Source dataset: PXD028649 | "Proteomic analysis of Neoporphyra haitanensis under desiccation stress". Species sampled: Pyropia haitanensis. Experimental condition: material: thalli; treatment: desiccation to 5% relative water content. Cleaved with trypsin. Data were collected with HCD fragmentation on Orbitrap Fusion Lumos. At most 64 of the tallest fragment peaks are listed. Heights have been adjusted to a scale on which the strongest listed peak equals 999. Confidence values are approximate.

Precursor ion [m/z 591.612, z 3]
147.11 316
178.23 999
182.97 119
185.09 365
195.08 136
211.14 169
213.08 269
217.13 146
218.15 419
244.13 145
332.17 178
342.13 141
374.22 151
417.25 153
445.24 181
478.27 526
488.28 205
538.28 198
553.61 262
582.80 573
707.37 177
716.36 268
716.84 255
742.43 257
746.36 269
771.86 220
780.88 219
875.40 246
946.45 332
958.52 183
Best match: DPEELDKAEEEAAQAK 0.99
Chemical formula: C73H117N19O32
Theoretical neutral mass: 1771.8112 Da
Cleavages seen: 9 of 15
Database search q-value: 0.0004
From protein: Uncharacterized protein (I4F81_003867, A0ACC3BUK1)
Protein positions: 205-220
Measured neutral mass: 1771.814 Da
Fragment assignments: 147.11 [y1 +K], 218.15 [y2 +A], 417.25 [y4 +AQ], 488.28 [y5 +A], 746.36 [y7 +EE], 875.40 [y8 +E], 946.45 [y9 +A], 716.36 [y13^2+], 780.88 [y14^2+ +E], 213.08 [b2 +DP], 342.13 [b3 +E], 771.86 [y14-18^2+], 195.08 [b2-18], 185.09 [a2], 244.13 [internal-DK]